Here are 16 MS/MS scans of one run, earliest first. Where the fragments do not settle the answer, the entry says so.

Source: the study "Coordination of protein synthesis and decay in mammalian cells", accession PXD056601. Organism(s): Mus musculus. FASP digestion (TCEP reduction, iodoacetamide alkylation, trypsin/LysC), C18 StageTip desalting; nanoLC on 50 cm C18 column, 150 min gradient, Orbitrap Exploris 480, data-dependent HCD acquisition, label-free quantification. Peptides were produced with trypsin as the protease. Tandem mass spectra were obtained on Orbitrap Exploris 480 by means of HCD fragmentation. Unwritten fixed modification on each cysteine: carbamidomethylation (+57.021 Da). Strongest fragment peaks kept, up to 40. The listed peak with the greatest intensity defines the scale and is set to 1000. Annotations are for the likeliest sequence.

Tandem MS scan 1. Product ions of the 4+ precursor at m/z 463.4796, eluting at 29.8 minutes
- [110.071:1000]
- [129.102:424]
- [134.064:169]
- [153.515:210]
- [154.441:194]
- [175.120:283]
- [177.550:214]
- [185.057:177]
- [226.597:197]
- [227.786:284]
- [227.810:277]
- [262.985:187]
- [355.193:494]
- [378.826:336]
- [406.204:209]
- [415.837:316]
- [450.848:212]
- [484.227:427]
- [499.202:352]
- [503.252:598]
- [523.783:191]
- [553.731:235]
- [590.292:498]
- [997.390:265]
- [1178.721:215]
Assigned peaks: nothing assigned
Best hit: none found

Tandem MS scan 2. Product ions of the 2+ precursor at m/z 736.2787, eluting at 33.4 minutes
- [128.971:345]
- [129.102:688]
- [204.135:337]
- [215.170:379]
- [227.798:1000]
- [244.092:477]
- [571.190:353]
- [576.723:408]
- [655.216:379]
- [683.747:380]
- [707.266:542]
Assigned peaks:
204.135 → y2 +GK
129.102 → y1-H2O
Best hit: MCKDEDECAEGK
Match confidence: about even, 60%
Not ruled out: n/a

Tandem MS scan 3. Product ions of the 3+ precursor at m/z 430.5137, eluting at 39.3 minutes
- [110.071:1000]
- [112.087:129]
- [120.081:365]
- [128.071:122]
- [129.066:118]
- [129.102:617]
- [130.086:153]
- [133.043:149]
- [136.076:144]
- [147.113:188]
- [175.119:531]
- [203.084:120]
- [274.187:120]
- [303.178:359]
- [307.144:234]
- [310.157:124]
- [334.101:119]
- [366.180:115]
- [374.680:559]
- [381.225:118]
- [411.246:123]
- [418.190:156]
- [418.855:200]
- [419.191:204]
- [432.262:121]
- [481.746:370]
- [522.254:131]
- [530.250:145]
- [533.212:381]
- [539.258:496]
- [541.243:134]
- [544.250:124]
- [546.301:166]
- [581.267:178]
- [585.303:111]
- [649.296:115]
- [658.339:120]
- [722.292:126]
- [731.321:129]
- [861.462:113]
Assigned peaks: nothing assigned
Best hit: not identified

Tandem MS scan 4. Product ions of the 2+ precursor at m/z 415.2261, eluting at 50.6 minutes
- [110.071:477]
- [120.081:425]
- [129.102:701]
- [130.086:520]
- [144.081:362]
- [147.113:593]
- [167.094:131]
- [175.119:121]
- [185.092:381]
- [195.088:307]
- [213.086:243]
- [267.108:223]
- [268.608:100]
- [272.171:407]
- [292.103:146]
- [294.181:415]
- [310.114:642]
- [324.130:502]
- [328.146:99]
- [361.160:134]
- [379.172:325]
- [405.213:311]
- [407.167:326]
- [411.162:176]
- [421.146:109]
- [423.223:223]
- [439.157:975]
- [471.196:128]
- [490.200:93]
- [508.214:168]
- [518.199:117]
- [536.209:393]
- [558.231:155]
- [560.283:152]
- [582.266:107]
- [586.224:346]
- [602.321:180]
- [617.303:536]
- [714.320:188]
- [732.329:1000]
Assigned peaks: nothing assigned
Best hit: none found

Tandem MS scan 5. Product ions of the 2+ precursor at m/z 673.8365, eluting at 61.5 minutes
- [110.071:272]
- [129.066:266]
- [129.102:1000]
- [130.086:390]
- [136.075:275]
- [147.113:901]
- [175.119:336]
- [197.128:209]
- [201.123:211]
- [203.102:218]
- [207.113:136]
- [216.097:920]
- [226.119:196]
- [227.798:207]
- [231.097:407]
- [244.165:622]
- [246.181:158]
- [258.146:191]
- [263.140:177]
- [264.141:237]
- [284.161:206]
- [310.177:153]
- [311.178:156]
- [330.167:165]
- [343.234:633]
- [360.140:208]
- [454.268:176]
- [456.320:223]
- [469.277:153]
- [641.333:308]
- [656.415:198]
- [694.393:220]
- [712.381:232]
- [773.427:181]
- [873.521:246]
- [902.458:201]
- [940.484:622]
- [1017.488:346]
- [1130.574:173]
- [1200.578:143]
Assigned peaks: nothing assigned
Best hit: unknown

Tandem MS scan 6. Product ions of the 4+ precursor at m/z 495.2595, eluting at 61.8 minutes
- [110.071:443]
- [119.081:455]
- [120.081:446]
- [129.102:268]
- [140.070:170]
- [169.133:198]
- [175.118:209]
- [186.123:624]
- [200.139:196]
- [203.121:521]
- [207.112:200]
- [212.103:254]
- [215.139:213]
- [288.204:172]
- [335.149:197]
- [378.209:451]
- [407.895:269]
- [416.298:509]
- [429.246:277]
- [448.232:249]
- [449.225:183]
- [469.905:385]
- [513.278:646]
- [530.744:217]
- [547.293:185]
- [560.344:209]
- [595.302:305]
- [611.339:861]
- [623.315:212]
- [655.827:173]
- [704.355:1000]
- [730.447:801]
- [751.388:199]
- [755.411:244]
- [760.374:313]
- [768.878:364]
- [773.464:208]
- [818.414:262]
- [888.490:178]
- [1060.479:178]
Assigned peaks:
175.118 → y1 +R
335.149 → y2 +C
448.232 → y3 +L
547.293 → y4 +V
888.490 → y7 +LEV
623.315 → y10-NH3++
110.071 → immonium H
120.081 → immonium F
Best hit: FHGVM(+15.99)KTLCLEVVLCR
Match confidence: about even, 50%
Not ruled out: ESLHRQHEAARQALM(+15.99)GK - less likely, 5%

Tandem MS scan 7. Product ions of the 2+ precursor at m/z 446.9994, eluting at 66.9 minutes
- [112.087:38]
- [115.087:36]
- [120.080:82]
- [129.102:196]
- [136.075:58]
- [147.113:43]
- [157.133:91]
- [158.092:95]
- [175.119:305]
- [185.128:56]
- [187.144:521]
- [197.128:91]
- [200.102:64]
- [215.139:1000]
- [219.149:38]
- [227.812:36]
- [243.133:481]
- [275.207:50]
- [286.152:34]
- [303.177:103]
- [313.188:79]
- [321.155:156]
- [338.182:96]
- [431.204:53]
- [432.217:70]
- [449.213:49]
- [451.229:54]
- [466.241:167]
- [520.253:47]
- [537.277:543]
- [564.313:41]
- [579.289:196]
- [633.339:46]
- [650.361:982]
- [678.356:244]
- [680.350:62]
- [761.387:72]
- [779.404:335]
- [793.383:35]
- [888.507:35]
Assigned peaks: nothing assigned
Best hit: unidentified

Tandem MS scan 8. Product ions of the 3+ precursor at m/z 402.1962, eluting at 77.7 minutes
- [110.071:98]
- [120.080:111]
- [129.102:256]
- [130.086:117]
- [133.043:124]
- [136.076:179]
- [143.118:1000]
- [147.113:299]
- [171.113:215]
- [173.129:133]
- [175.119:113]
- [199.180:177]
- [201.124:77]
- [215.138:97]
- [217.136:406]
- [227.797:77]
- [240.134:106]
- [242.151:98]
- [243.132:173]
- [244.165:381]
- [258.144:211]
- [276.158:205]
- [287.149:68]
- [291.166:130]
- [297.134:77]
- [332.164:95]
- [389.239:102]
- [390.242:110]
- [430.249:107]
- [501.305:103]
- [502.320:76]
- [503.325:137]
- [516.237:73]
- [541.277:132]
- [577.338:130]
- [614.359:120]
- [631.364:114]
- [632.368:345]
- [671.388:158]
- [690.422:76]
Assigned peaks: nothing assigned
Best hit: none found

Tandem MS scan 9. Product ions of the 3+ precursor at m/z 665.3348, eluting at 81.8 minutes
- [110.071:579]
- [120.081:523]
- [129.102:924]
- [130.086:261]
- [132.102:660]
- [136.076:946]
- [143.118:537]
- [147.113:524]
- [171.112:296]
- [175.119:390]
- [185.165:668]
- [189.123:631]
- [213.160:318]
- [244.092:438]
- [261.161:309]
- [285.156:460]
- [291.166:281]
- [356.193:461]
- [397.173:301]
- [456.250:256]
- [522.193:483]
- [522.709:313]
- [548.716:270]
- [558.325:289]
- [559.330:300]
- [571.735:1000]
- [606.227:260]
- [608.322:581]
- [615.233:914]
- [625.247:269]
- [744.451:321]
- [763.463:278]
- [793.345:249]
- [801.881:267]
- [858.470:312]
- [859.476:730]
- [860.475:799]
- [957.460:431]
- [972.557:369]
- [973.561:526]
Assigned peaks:
132.102 → y1 +L
189.123 → y2 +G
171.112 → y2-H2O
793.345 → y7-H2O
110.071 → immonium H
136.076 → immonium Y
Best hit: NPQSILKPHAPTYNDEGL
Match confidence: about even, 55%
Not ruled out: GEKGDPGPEGPRGLAGEVGSK - less likely, 15%

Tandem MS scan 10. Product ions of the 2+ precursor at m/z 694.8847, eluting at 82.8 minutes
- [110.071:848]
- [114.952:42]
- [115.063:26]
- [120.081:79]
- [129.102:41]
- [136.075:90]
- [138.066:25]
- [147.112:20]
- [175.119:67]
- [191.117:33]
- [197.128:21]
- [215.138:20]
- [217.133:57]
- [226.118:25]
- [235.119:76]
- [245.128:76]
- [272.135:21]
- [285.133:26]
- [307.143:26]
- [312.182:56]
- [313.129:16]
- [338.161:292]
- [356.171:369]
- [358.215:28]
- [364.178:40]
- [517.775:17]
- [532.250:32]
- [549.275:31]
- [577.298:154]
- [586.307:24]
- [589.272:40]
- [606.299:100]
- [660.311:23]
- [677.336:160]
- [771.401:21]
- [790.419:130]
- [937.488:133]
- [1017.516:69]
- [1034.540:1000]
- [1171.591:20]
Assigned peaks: nothing assigned
Best hit: unidentified

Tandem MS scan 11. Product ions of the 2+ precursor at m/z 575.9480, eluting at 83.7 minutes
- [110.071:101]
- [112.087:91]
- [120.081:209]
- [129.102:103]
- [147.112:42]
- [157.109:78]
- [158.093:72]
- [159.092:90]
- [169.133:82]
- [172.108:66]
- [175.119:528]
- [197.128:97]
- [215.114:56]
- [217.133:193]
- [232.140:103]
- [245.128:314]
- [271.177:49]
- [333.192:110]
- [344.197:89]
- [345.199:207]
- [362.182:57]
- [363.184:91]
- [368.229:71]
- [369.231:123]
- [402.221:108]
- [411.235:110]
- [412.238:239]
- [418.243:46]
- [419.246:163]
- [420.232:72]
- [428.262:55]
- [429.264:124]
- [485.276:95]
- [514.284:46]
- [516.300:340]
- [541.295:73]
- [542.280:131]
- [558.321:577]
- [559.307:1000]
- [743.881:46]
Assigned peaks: nothing assigned
Best hit: no confident match

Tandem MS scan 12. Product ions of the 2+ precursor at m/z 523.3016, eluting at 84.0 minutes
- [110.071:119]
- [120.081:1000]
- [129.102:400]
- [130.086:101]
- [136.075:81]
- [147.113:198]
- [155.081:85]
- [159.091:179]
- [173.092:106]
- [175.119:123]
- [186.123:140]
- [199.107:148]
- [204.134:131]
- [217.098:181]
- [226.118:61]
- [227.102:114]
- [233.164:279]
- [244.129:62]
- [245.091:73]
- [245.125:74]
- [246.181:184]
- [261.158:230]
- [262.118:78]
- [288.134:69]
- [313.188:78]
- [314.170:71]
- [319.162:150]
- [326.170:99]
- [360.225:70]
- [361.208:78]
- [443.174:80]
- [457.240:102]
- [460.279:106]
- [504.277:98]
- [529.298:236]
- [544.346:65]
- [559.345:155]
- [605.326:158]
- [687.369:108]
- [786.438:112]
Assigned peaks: nothing assigned
Best hit: unidentified

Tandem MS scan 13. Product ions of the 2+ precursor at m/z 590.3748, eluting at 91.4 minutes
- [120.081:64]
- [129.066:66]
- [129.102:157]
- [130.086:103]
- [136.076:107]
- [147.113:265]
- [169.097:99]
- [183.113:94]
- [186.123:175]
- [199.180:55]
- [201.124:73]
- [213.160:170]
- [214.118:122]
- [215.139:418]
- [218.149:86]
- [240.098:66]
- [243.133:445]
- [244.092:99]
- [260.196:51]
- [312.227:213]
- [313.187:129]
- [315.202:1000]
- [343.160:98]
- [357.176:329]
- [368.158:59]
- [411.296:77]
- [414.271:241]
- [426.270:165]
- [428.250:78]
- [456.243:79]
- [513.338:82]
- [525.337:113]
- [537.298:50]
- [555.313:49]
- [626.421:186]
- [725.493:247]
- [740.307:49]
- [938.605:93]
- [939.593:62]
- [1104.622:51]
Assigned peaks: nothing assigned
Best hit: none found

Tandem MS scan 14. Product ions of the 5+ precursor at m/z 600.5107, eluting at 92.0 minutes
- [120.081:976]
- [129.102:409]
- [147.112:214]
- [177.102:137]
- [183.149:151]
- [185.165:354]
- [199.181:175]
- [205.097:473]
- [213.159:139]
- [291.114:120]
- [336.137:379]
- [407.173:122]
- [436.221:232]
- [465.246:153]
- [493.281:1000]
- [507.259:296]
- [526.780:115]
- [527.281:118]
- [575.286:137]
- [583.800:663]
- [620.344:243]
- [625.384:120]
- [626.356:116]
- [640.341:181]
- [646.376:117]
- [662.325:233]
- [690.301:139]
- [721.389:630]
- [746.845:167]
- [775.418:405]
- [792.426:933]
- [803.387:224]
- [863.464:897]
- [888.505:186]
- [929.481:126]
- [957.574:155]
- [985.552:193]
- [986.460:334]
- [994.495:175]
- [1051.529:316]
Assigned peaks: nothing assigned
Best hit: no confident match
Several fragments fit a peptide of similar m/z: FGMAATLAGTMK, charge 2, m/z 599.80; its peaks: y1 147.112, b2 205.097, b3 336.137, b4 407.173, y4 436.221, y5 507.259, y6 620.344, y7 721.389, y8 792.426, y9 863.464, y11 1051.529

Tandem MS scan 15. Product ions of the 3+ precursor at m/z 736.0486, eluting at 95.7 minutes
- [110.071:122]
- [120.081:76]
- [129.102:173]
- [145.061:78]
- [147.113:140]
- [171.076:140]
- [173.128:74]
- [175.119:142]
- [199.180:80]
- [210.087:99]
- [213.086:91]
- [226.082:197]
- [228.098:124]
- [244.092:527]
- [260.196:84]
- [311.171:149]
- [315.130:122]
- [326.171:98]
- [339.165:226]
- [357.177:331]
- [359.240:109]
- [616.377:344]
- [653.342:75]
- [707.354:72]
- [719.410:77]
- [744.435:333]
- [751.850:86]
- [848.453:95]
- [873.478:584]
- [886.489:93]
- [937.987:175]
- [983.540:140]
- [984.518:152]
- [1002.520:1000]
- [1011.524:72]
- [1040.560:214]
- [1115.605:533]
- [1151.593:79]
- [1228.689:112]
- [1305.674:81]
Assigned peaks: nothing assigned
Best hit: not identified
Several fragments fit a peptide of similar m/z: ENLLEEQGSIALR, charge 2, m/z 736.39; its peaks: y1 175.119, b2 244.092, b3 357.177, y3 359.240, y6 616.377, y7 744.435, y8 873.478, y9 1002.520, y10 1115.605, y11 1228.689

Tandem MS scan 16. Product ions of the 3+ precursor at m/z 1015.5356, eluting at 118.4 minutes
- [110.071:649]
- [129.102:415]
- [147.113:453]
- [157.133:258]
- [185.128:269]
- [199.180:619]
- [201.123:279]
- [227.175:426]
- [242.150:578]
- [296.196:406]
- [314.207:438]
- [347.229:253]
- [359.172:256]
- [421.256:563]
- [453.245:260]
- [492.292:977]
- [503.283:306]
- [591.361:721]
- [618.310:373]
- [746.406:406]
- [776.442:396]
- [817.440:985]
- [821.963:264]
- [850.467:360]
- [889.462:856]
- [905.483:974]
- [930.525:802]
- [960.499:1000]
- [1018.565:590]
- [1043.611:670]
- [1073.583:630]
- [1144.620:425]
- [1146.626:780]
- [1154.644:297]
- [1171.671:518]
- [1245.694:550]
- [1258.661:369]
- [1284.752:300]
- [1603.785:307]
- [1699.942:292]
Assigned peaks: nothing assigned
Best hit: no reliable match
Several fragments fit a peptide of similar m/z: LISLTDENALAGNEELTVK, charge 2, m/z 1015.53; its peaks: y1 147.113, b2 227.175, b3 314.207, y3 347.229, y8 889.462, y9 960.499, y10 1073.583, y11 1144.620, y12 1258.661, y15 1603.785